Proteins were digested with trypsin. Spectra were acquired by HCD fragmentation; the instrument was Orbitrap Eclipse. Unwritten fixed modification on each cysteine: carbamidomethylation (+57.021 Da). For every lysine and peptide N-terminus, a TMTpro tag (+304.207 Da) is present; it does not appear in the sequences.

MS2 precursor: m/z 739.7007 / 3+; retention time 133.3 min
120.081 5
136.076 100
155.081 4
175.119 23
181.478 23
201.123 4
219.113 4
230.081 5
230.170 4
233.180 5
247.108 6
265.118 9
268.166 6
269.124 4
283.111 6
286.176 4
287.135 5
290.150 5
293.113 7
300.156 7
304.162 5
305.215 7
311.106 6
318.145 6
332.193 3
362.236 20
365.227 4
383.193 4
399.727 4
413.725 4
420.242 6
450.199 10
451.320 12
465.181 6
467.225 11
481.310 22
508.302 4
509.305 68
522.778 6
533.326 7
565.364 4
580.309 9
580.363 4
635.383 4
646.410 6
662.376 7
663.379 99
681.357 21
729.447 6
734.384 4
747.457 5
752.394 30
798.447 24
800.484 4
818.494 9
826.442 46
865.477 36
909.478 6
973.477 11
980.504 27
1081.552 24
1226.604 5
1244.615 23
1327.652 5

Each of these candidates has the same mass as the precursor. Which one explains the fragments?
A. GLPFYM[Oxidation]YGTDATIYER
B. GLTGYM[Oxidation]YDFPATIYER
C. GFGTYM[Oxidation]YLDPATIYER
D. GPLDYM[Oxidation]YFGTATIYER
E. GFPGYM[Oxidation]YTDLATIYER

It is E, GFPGYM[Oxidation]YTDLATIYER. Matched b and y ions: 7 for A, 7 for B, 8 for C, 7 for D and 15 for E.

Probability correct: 0.99
Explained peaks: 175.12 [y(1)]; 304.16 [y(2)]; 467.23 [y(3)]; 580.31 [y(4)]; 681.36 [y(5)]; 752.39 [y(6)]; 865.48 [y(7)]; 980.50 [y(8)]; 1081.55 [y(9)]; 1244.62 [y(10)]; 362.24 [b(1)]; 509.31 [b(2)]; 663.38 [b(4)]; 826.44 [b(5)]; 973.48 [b(6)]; 287.14 [y(2)-17]; 450.20 [y(3)-17]; 734.38 [y(6)-18]; 1226.60 [y(10)-18]; 1327.65 [y(11)-64]; 909.48 [b(6)-64]; 481.31 [a(2)]; 635.38 [a(4)]; 798.45 [a(5)]; 155.08 [internal PG]; 247.11 [internal YT-18]; 265.12 [internal YT]; 268.17 [internal LAT-18]; 283.11 [internal YM[Oxidation]-28]; 286.18 [internal LAT]; 293.11 [internal YE]; 300.16 [internal DLA]; 311.11 [internal YM[Oxidation]]; 318.15 [internal PGY]; 465.18 [internal PGYM[Oxidation]]; 120.08 [imm(F)]; 136.08 [imm(Y)]; 305.22 [intact tag]